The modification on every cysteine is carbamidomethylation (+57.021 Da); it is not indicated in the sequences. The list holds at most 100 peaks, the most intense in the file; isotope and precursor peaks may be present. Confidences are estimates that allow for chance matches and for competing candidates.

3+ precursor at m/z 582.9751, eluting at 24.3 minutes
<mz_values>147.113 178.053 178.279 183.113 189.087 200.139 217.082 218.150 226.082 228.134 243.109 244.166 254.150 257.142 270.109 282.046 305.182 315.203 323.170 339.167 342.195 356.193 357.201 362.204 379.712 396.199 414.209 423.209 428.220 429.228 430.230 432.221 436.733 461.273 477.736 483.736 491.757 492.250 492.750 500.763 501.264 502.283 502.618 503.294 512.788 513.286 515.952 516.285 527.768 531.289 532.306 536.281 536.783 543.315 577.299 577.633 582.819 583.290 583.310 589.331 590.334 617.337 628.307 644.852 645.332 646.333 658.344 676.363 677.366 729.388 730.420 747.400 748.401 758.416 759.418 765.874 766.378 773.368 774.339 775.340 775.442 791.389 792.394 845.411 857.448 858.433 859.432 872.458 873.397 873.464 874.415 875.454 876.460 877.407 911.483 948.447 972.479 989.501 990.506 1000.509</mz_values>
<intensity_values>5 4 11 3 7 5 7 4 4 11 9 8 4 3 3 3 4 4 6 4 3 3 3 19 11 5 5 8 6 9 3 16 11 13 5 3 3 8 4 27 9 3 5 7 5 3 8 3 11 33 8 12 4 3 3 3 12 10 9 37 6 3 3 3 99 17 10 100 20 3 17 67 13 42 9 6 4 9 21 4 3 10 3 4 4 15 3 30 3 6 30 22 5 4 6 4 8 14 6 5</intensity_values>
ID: RSTSVNLNQASGAVGSAK (confident)
Mods: none; Elemental formula: C70H123N25O27; Monoisotopic mass: 1745.9020 Da; Precursor mass error: +0.8 ppm; Explained intensity: 75%; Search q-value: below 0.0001; Precursor neutral mass: 1745.903 Da; Order taken from the database: R1-S4
Assignments: y8 = 676.36, b6 = 645.33, y9 = 747.40, b7 = 758.42, y7 = 589.33, b5 = 531.29, b8 = 872.46, b9^2+ = 500.76, y10 = 875.45, y8 isotope = 677.37, y4 = 362.20, a7 = 730.42, b6 isotope = 646.33, b4 = 432.22, y10-NH3 = 858.43, y11 = 989.50, y5 = 461.27, y9 isotope = 748.40, b10^2+ = 536.28, b7^2+ = 379.71, int. NL = 228.13, b10-NH3^2+ = 527.77, b8^2+ = 436.73, b9^2+ isotope = 501.26, y10-H2O^2+ = 429.23, int. NQ = 243.11, b7 isotope = 759.42, y6 = 532.31, y11-NH3 = 972.48, b9-NH3^2+ = 492.25, a5 = 503.29, int. ST = 189.09, b8 isotope = 873.46, b8-NH3^2+ = 428.22, y7 isotope = 590.33, b6^2+ = 323.17, y11 isotope = 990.51, y10 isotope = 876.46, b9 = 1000.51, y1 = 147.11, y2-H2O = 200.14, b4-H2O = 414.21, y3 = 305.18, y2 = 218.15, y10-H2O = 857.45, b10^2+ isotope = 536.78, b9-NH3^2+ isotope = 492.75, y9-H2O = 729.39, b5-H2O^2+ = 257.14, b6-NH3 = 628.31, a6 = 617.34, parent-NH3^3+ = 577.30, y10-NH3 isotope = 859.43, b9-H2O^2+ = 491.76, int. LNQ = 356.19, parent-NH3^3+ isotope = 577.63

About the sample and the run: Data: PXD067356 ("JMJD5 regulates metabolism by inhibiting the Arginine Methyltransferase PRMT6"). Species in the dataset: Homo sapiens and Mus musculus. Peptides were produced with trypsin as the protease. For these measurements the instrument was Orbitrap Fusion Lumos and fragmentation was done by HCD.